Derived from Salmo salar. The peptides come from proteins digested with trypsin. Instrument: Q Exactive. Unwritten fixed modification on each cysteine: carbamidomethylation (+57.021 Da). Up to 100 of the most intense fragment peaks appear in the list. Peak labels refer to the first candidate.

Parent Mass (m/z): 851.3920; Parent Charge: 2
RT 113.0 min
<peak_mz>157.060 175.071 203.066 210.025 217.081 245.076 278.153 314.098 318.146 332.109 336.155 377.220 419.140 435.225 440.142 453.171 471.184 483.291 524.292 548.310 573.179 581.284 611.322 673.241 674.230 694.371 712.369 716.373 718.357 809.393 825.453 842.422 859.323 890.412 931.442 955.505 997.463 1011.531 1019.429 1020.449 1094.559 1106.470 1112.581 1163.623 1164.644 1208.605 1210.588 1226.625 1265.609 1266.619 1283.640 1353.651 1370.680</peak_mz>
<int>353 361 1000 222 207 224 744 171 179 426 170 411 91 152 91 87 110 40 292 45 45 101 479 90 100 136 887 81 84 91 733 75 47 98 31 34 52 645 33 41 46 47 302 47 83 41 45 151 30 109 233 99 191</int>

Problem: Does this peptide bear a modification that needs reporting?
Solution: No, none.

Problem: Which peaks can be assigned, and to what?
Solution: a2 at 175.071; b2 at 203.066; internal ES at 217.081; internal DE at 245.076; y2 at 278.153; b3-H2O at 314.098; internal TSF-H2O at 318.146; b3 at 332.109; internal TSF at 336.155; y3 at 377.220; b4 at 419.140; internal TSFV at 435.225; y4 at 524.292; b6-NH3 at 573.179; y5 at 611.322; b7-H2O at 673.241; b7-NH3 at 674.230; y6 at 712.369; y7 at 825.453; b8-H2O at 859.323; y8 at 1011.531; y9 at 1112.581; y10-H2O at 1208.605; y10 at 1226.625; y11-NH3 at 1266.619; y11 at 1283.640; y12-NH3 at 1353.651; y12 at 1370.680

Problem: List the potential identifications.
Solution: SDESGNTWLTSFVMK, 99%

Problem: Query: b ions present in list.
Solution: b2, b3 and b4.

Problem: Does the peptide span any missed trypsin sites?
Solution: No, none.

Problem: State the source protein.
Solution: Alpha-2-macroglobulin isoform X1 (LOC106597686, A0ABM3FAW5), residues 1044 to 1058.